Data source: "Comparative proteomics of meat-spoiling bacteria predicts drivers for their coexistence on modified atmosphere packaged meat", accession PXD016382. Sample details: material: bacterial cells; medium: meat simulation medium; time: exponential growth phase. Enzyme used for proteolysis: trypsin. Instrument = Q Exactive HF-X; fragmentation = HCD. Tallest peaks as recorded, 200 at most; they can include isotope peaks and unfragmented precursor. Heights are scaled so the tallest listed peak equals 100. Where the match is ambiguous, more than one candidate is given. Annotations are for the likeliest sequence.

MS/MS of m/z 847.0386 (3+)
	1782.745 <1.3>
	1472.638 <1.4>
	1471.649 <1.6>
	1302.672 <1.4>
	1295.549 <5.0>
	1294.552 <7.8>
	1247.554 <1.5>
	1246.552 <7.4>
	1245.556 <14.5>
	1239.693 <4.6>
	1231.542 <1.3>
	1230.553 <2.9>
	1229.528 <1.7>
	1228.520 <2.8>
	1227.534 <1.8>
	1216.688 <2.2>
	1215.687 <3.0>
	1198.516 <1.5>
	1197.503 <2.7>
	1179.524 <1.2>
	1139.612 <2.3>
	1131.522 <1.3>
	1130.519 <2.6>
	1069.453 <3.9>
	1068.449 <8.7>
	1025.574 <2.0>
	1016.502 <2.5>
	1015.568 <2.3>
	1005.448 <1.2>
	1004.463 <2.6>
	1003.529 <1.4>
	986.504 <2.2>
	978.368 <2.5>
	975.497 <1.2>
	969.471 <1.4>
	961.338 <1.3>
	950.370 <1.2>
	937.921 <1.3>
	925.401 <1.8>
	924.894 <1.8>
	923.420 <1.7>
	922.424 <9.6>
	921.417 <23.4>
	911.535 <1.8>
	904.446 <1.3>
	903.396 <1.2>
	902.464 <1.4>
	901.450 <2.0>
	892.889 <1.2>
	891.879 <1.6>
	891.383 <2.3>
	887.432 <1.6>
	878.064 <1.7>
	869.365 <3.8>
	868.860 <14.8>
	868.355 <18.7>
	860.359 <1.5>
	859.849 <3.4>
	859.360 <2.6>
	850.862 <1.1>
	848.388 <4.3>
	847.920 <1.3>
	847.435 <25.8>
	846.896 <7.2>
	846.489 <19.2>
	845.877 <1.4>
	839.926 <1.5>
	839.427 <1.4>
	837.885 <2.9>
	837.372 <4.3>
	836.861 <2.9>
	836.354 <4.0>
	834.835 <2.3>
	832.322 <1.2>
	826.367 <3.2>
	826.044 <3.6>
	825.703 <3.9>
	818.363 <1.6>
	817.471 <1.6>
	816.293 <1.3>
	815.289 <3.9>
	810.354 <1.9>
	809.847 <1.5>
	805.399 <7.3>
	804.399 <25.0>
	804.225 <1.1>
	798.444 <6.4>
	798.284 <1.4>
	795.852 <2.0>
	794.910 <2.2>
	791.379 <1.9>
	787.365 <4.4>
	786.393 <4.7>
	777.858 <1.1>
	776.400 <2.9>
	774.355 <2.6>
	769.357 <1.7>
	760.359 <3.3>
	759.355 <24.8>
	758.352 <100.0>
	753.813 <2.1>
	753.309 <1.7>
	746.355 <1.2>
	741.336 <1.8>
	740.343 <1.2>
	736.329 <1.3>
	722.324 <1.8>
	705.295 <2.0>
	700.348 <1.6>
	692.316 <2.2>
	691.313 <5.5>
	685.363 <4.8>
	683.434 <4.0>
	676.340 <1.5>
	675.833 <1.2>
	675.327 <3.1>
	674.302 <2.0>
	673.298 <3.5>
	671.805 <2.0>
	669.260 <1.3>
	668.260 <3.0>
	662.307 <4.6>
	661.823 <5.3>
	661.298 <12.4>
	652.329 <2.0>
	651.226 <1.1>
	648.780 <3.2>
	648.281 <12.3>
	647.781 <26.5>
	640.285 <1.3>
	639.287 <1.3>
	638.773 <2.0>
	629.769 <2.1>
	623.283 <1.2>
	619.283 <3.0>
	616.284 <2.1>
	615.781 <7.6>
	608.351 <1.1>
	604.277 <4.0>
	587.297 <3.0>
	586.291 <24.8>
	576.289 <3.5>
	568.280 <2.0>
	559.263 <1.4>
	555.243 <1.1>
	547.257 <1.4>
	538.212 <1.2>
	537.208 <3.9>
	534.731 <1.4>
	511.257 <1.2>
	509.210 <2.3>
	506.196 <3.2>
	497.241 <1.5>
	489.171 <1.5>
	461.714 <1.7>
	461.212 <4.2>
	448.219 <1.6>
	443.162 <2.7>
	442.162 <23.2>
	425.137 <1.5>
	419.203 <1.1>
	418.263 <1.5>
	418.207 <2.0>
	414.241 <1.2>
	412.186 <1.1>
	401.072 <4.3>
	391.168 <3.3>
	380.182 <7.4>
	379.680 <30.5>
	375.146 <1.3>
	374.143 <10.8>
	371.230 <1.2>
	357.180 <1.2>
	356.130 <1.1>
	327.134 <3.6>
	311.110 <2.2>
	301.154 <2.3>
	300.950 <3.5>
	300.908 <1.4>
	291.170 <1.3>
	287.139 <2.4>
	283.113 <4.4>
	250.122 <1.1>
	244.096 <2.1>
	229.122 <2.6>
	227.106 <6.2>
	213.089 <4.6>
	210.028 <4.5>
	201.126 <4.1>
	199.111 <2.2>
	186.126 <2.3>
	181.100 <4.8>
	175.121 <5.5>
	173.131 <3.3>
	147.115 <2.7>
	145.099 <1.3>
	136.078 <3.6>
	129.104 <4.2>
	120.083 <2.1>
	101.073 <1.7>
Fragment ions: 101.07 is imm(Q), 120.08 is imm(F), 136.08 is imm(Y), 175.12 is y1+, 186.13 is b2+, 199.11 is internal-PE-CO, 201.13 is internal-DL-CO, 213.09 is internal-PD, 227.11 is internal-PE, 229.12 is internal-DL, 244.10 is internal-QD, 283.11 is internal-M[+15.9949]Y-CO, 287.14 is y2-NH3+, 301.15 is b3+, 311.11 is internal-M[+15.9949]Y, 327.13 is internal-PDN, 356.13 is internal-PEM[+15.9949]-H2O, 357.18 is internal-QDL, 374.14 is internal-PEM[+15.9949], 375.15 is internal-PEM[+15.9949] isotope, 379.68 is y7++, 380.18 is y7++ isotope, 391.17 is internal-DFQ, 418.21 is y3+, 442.16 is internal-PDND, 443.16 is internal-PDND isotope, 461.21 is y8++, 461.71 is y8++ isotope, 489.17 is internal-DPEM[+15.9949], 506.20 is internal-DFQD, 534.73 is y9++, 537.21 is internal-PEM[+15.9949]Y, 538.21 is internal-PEM[+15.9949]Y isotope, 547.26 is y4+, 559.26 is b5-NH3+, 576.29 is b5+, 604.28 is y5+, 615.78 is y11-CH4SO++, 616.28 is y11-CH4SO++ isotope, 623.28 is b11++, 638.77 is y11-H2O++, 647.78 is y11++, 648.28 is y11++ isotope, 648.78 is y11++ 2nd isotope, 661.30 is y6+, 662.31 is y6+ isotope, 668.26 is internal-PDNDPE, 669.26 is internal-PDNDPE isotope, 671.81 is b12++, 673.30 is b6-H2O+, 674.30 is b6-H2O+ isotope, 691.31 is b6+, 692.32 is b6+ isotope, 705.30 is y12++, 736.33 is b13++, 740.34 is y7-H2O+, 753.31 is y13-H2O++, 753.81 is y13-H2O++ isotope, 758.35 is y7+, 759.36 is y7+ isotope, 760.36 is y7+ 2nd isotope, 776.40 is a7+, 786.39 is b7-H2O+, 787.37 is b7-NH3+, 804.40 is b7+, 805.40 is b7+ isotope, 809.85 is b14++, 810.35 is b14++ isotope, 825.70 is parent-CH4SO+++, 826.04 is parent-CH4SO+++ isotope, 836.35 is y15-CH4SO++, 836.86 is y15-CH4SO++ isotope, 859.36 is y15-H2O++, 859.85 is y15-NH3++, 868.36 is y15++, 868.86 is y15++ isotope, 869.37 is y15++ 2nd isotope, 891.38 is b15++, 891.88 is b15++ isotope, 901.45 is b8+, 921.42 is y8+, 922.42 is y8+ isotope, 923.42 is y8+ 2nd isotope, 924.89 is y16++, 925.40 is y16++ isotope, 1068.45 is y9+, 1069.45 is y9+ isotope, 1130.52 is b10+, 1131.52 is b10+ isotope, 1197.50 is y10+, 1198.52 is y10+ isotope, 1227.53 is b11-H2O+, 1228.52 is b11-NH3+, 1229.53 is b11-NH3+ isotope, 1230.55 is y11-CH4SO+, 1245.56 is b11+, 1246.55 is b11+ isotope, 1247.55 is b11+ 2nd isotope, 1294.55 is y11+, 1295.55 is y11+ isotope, 1471.65 is b13+
Best match: GKDFQDLPDNDPEM[+15.9949]YPGGENER - high
Elemental formula: C106H155N29O42S
Theoretical neutral mass: 2538.0605 Da
Mass error: +13.2 ppm
Explained intensity: 69%
Neutral mass: 2538.094 Da